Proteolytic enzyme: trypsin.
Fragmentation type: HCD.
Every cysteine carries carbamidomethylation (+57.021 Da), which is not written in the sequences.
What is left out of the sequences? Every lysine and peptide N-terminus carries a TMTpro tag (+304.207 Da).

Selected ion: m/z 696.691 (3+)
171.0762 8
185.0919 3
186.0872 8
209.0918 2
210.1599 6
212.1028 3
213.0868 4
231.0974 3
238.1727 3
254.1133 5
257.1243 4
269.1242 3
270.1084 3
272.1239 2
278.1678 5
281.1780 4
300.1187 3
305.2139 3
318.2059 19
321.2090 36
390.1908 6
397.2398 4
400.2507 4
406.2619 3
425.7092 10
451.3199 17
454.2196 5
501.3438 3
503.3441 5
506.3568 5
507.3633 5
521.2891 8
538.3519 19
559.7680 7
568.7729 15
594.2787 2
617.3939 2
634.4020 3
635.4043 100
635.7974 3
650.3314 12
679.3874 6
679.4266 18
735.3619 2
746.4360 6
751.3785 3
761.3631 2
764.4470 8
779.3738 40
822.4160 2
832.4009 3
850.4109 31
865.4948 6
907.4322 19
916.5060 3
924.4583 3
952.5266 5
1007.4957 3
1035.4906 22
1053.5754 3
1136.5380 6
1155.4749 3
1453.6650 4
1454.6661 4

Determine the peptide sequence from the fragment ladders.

Precursor neutral mass is 2087.051 Da (m/z 696.691, charge state 3+).

y ions in order from the C-terminus, measured from water plus a proton (19.018):
y1 451.3199: +432.3021 = K(+304.21)
y2 538.3519: +87.0320 = S
y3 635.4043: +97.0524 = P
y4 764.4470: +129.0427 = E
y5 865.4948: +101.0478 = T
y6 952.5266: +87.0318 = S
y7 1053.5754: +101.0488 = T
From the last y ion to the whole peptide (MH+): 1034.48 = a stretch of undetermined residues

The b-ion series, read from the N-terminus, with a start of 1.007 (one proton):
b1 406.2619: +405.2546 = T with the terminal +304.21
b2 521.2891: +115.0272 = D
b3 650.3314: +129.0423 = E
b4 779.3738: +129.0424 = E
b5 850.4109: +71.0371 = A
b6 907.4322: +57.0213 = G
b7 1035.4906: +128.0584 = Q
b8 1136.5380: +101.0474 = T
b ion 1453.6650: +317.1270 = a gap consistent with M + W
Gap between the last b ion and the whole peptide (MH+, less water): 616.38 = a stretch of undetermined residues

For the matched peptide, TDEEAGQTSTEPSK, the calculated mass is 2087.052 Da.

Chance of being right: 0.99
Explained peaks: 185.09 int. PS, 186.09 int. GQ, 213.09 int. TE-H2O, 231.10 int. TE, 257.12 int. AGQ, 305.21 whole tag, 318.21 y3++, 406.26 b1, 451.32 y1, 521.29 b2, 538.35 y2, 617.39 y3-H2O, 635.40 y3, 650.33 b3, 746.44 y4-H2O, 751.38 a4, 761.36 b4-H2O, 764.45 y4, 779.37 b4, 822.42 a5, 832.40 b5-H2O, 850.41 b5, 865.49 y5, 907.43 b6, 952.53 y6, 1007.50 a7, 1035.49 b7, 1053.58 y7, 1136.54 b8, 1453.67 b11, 1454.67 b11 isotope